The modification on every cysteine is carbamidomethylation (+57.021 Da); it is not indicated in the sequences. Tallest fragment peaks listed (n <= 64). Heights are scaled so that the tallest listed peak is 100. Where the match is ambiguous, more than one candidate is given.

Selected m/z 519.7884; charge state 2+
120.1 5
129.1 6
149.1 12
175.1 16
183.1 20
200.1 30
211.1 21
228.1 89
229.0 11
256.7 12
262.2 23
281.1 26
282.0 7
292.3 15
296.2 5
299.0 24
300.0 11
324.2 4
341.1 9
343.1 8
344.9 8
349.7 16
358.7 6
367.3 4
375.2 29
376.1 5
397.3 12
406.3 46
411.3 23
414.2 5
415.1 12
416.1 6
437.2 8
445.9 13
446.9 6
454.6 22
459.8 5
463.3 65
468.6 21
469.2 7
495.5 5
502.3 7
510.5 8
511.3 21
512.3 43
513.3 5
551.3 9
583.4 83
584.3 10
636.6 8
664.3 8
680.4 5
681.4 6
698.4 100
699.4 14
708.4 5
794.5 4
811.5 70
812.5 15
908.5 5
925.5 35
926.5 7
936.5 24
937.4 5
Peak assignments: 175.1 [y1], 262.2 [y2], 375.2 [y3], 512.3 [y4], 256.7 [y4++], 583.4 [y5], 292.3 [y5++], 698.4 [y6], 349.7 [y6++], 811.5 [y7], 406.3 [y7++], 925.5 [y8], 463.3 [y8++], 228.1 [b2], 664.3 [b6], 680.4 [y6-H2O], 681.4 [y6-NH3], 794.5 [y7-NH3], 908.5 [y8-NH3], 211.1 [b2-NH3], 324.2 [b3-NH3], 200.1 [a2], 376.1 [y3 iso1], 513.3 [y4 iso1], 584.3 [y5 iso1], 699.4 [y6 iso1], 812.5 [y7 iso1], 926.5 [y8 iso1]
Call: INLDAHISR
Reliability: 0.99
Chemical formula: C44H75N15O14; Calculated monoisotopic mass: 1037.5618 Da; Mass error: +0.4 ppm; Matched intensity: 67%; Bonds covered: 8 of 8; Stretches of unproven order: none

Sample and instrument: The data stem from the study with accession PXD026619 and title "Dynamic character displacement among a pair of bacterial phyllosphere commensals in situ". Species in the dataset: Rhizobium sp. Leaf68 and Sphingomonas sp. Leaf257. The digesting enzyme was trypsin. MS instrument: Orbitrap Fusion | fragmentation: HCD. Low-resolution MS/MS; allow 0.5 m/z on fragment masses.